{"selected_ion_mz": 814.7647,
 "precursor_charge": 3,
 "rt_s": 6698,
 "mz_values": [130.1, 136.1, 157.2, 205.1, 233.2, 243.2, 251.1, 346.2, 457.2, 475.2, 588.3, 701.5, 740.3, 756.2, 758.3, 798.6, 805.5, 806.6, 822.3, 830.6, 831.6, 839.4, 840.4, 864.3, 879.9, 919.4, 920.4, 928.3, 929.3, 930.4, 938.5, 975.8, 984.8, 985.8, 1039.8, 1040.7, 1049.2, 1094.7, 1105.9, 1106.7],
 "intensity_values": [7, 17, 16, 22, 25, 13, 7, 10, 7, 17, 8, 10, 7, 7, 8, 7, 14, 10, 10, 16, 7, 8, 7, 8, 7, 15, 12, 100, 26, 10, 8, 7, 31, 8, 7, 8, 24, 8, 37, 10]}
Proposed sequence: TMLELPDQTKENLVEALQELK (confidence 99%)
Modified residues: none | Molecular formula: C106H180N26O37S | Calculated monoisotopic mass: 2441.2723 Da | Mass error: -0.0 ppm | Protein: Transcription elongation factor A N-terminal and central domain-containing protein 2 (TCEANC2, Q96MN5) | Order not fixed by the main ion series: T1-M2, T9-V14, A16-K21
What each peak is:
130.1,y1-NH3
205.1,a2
233.2,b2
243.2,y2-NH3
346.2,b3
457.2,b4-H2O
475.2,b4
588.3,b5
701.5,y6
758.3,y13++
822.3,y14++
830.6,y7
831.6,y7 isotope
879.9,y15++
928.3,y16++
984.8,y17++
1049.2,y18++
1105.9,y19++

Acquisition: Proteolytic enzyme: trypsin. Mass spectrometer: Orbitrap Fusion. Fragmentation method: HCD. Fragments were measured at unit resolution, so match them within 0.5 m/z.